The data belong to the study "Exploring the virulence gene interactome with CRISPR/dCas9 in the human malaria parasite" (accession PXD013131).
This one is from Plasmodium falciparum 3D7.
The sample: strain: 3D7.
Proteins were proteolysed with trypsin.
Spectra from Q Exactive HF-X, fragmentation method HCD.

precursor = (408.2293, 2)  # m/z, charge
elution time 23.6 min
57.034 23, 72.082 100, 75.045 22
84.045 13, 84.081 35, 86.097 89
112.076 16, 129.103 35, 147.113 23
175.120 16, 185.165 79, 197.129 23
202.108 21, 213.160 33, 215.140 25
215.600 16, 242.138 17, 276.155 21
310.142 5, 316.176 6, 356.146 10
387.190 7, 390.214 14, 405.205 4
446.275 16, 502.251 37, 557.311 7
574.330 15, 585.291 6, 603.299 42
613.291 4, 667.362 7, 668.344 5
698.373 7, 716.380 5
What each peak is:
147.113	y1
276.155	y2
502.251	y4
603.299	y5
716.380	y6
213.160	b2
129.103	y1-H2O
387.190	y3-H2O
585.291	y5-H2O
698.373	y6-H2O
185.165	a2
197.129	int LT-H2O
215.140	int LT
356.146	int PEE
72.082	imm(V)
84.045	imm(E-H2O)
84.081	imm(K-NH3)
86.097	imm(L/I)
Assignment: VLTPEEK
Probability correct: 99%
Other contenders: none in contention
PTMs: none; Precursor mass error: +0.5 ppm; Intensity explained: 73%; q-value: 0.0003; Source protein: Uncharacterized protein (PF3D7_1115800, Q8IIK7); Position in protein: 193-199; Precursor neutral mass: 814.444 Da